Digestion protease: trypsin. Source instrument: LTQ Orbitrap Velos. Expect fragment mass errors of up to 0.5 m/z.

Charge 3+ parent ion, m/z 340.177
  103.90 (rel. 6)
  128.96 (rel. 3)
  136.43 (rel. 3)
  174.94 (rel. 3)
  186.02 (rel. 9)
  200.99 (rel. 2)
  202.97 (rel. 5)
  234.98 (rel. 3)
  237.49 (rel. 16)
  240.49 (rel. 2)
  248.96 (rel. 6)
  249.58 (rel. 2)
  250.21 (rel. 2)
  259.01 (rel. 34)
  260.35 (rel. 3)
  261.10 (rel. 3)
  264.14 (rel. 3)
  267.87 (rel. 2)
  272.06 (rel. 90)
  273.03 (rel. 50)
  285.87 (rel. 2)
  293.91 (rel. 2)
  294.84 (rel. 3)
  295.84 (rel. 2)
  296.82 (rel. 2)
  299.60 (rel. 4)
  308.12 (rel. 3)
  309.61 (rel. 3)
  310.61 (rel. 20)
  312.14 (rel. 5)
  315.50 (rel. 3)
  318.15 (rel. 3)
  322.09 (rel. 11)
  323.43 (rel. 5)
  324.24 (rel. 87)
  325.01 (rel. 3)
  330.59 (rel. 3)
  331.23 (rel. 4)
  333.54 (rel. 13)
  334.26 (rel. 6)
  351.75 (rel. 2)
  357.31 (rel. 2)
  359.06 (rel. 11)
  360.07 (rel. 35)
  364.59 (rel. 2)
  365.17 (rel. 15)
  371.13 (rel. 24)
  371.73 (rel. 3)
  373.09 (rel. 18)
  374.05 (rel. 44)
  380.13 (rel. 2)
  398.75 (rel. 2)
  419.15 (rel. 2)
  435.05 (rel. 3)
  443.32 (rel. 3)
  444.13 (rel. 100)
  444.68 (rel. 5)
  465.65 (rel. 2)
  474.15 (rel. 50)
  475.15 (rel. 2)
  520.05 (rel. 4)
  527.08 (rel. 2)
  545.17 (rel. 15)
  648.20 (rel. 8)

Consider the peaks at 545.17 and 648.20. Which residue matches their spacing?
The separation is 103.03, consistent with cysteine (C) at residue mass 103.01.

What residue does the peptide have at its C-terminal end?
Arginine [R].

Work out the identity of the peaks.
y1 at 174.94, y3++ at 186.02, y4++ at 237.49, y2 at 272.06, b7-H2O++ at 365.17, y3 at 371.13, b7++ at 374.05, y7++ at 380.13, y8++ at 444.13, y4 at 474.15, y4 isotope at 475.15, b5 at 545.17, b6 at 648.20

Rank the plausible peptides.
MKDGLCVPR
How sure: confident, 99%

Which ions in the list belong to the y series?
y1, y2, y3, y4, y7 and y8.